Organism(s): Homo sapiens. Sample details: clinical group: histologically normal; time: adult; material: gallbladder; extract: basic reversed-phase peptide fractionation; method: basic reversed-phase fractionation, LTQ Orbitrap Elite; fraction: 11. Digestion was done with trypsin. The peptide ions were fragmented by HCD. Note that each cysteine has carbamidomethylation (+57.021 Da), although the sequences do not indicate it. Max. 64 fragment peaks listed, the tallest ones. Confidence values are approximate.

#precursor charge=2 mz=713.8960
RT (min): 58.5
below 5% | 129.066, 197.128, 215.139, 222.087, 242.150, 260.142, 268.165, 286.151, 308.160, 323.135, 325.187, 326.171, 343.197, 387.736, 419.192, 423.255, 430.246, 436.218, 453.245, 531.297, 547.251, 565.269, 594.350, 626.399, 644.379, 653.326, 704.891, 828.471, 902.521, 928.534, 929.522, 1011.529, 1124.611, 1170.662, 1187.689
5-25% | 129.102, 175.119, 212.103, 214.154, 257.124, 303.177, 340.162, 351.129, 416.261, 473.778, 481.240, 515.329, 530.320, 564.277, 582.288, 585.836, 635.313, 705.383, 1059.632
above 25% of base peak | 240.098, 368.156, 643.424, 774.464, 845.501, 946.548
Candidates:
  (pyro)-QQQLTAMKVIQR, probability 50%
  (pyro)-QQQLTAMKVLQR, probability 50%
Neutral mass: 1425.777 Da
Fragment ions (first sequence): 175.119 is y1, 197.128 is int. LT-H2O, 212.103 is a2, 214.154 is int. QL-CO, 215.139 is int. LT, 222.087 is b2-H2O, 240.098 is b2, 242.150 is int. QL, 257.124 is int. QQ, 260.142 is int. MK, 286.151 is y2-NH3, 303.177 is y2, 325.187 is int. QLT-H2O, 340.162 is a3, 343.197 is int. QLT, 351.129 is b3-NH3, 368.156 is b3, 387.736 is y6++, 416.261 is y3, 423.255 is y7++, 430.246 is int. AMKV, 453.245 is a4, 473.778 is y8++, 481.240 is b4, 515.329 is y4, 530.320 is y9++, 564.277 is b5-H2O, 582.288 is b5, 585.836 is y10-NH3++, 594.350 is y10++, 626.399 is y5-NH3, 635.313 is b6-H2O, 643.424 is y5, 653.326 is b6, 704.891 is prec-H2O++, 705.383 is prec-NH3++, 774.464 is y6, 828.471 is y7-NH3, 845.501 is y7, 928.534 is y8-H2O, 929.522 is y8-NH3, 946.548 is y8, 1011.529 is b9, 1059.632 is y9, 1124.611 is b10, 1170.662 is y10-NH3, 1187.689 is y10